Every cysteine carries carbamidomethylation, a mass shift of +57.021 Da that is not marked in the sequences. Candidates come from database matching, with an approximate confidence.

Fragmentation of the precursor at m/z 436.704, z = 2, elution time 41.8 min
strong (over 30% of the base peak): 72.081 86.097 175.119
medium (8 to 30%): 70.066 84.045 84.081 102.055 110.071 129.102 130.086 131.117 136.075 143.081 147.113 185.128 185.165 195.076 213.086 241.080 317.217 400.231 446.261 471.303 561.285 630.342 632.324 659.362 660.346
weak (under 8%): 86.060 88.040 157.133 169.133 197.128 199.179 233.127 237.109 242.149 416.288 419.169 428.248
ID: (-17.03)-QEADEGLK [99%]
Mods: cyclisation to pyroglutamate on the N-terminus
Calculated mass: 871.3923 Da
Intensity explained: 47%
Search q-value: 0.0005
Source protein: WD repeat-containing protein 7 (Wdr7, Q920I9)
Position in protein: 365-372
Species: Mus musculus
Ion assignments: 84.045 = a1, 84.081 = imm K-NH3, 86.097 = imm L/I, 88.040 = imm D, 102.055 = imm E, 129.102 = y1-H2O, 130.086 = y1-NH3, 147.113 = y1, 213.086 = a2, 241.080 = b2, 317.217 = y3, 428.248 = y4-H2O, 446.261 = y4, 561.285 = y5, 632.324 = y6

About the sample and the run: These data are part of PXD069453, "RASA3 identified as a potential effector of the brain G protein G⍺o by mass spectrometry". Organism(s): Mus musculus. Conditions of this sample: material: whole brain lysate immunoprecipitate; treatment: control IgG IP; extract: gel plug in-gel tryptic digest. Protease used: trypsin. The mass spectrometer used for acquisition was Q Exactive Plus.